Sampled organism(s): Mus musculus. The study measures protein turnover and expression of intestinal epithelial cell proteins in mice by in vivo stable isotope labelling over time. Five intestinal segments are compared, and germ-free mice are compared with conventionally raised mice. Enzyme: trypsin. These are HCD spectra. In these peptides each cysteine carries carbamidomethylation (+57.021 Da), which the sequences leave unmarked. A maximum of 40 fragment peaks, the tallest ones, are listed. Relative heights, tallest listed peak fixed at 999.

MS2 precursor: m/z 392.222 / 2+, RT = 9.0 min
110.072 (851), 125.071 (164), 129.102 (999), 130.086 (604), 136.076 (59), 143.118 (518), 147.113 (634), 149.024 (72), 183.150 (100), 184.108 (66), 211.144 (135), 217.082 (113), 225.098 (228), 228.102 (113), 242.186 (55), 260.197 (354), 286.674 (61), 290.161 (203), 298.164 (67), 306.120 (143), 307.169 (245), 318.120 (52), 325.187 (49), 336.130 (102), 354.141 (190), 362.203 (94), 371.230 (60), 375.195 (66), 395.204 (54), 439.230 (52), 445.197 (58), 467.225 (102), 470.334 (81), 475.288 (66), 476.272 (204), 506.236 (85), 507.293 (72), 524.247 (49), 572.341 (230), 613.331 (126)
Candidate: GLHSELK
Probability: 0.99
Theoretical neutral mass: 782.4287 Da
Intensity explained: 77%
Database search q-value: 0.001
Species: Mus musculus
Order taken from the database: G1-L2
Peak annotations:
- 110.072: H immonium
- 129.102: y1-H2O+
- 130.086: y1-NH3+
- 143.118: a2+
- 147.113: y1+
- 217.082: internal SE
- 225.098: internal HS
- 242.186: y2-H2O+
- 260.197: y2+
- 290.161: b3-H2O+
- 298.164: y5-H2O++
- 307.169: y5++
- 336.130: internal HSE-H2O
- 354.141: internal HSE
- 371.230: y3-H2O+
- 395.204: b4+
- 467.225: internal LHSE
- 476.272: y4+
- 506.236: b5-H2O+
- 524.247: b5+
- 613.331: y5+